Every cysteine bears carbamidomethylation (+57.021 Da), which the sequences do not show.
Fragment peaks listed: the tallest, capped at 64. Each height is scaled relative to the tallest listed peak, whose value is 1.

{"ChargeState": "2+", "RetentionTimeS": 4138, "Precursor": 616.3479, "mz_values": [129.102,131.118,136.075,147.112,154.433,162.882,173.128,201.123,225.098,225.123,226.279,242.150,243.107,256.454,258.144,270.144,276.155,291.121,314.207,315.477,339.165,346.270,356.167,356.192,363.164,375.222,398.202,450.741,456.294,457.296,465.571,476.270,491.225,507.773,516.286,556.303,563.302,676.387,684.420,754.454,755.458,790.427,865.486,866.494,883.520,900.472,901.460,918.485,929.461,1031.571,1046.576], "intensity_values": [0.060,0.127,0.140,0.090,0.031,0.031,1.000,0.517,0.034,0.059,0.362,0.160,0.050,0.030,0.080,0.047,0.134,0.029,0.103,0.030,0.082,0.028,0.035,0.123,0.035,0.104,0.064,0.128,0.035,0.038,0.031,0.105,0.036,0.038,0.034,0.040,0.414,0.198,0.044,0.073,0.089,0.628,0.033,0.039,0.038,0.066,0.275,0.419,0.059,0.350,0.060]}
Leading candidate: SLLQNISTVEK
Certainty: almost certain, 99%
PTMs: none | Theoretical neutral mass: 1230.6820 Da | Error: -0.6 ppm | Bond coverage: 9 of 10 | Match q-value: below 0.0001 | Protein: Uncharacterized protein (CHLRE_09g390282v5, A0A2K3DE33) | Residues: 46-56 | Taxon: Chlamydomonas reinhardtii | Measured neutral mass: 1230.681 Da
Annotation: y(1)-H2O at 129.102, y(1) at 147.112, a(2) at 173.128, b(2) at 201.123, int. LQ at 242.150, int. QN at 243.107, y(2)-H2O at 258.144, y(2) at 276.155, b(3) at 314.207, int. LQN at 356.192, y(3) at 375.222, y(8)-H2O^2+ at 450.741, y(4) at 476.270, y(9)-NH3^2+ at 507.773, y(9)^2+ at 516.286, b(5) at 556.303, y(5) at 563.302, y(6) at 676.387, y(7) at 790.427, y(8)-H2O at 900.472, y(8)-NH3 at 901.460, y(8) at 918.485, y(9) at 1031.571

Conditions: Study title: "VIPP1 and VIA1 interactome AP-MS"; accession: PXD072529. Species listed for the study: Synechocystis sp. PCC 6803 and Chlamydomonas reinhardtii. Conditions of this sample: extract: co-immunoprecipitation eluate, in-gel trypsin digest. Enzyme used for proteolysis: trypsin. Dissociation method: HCD.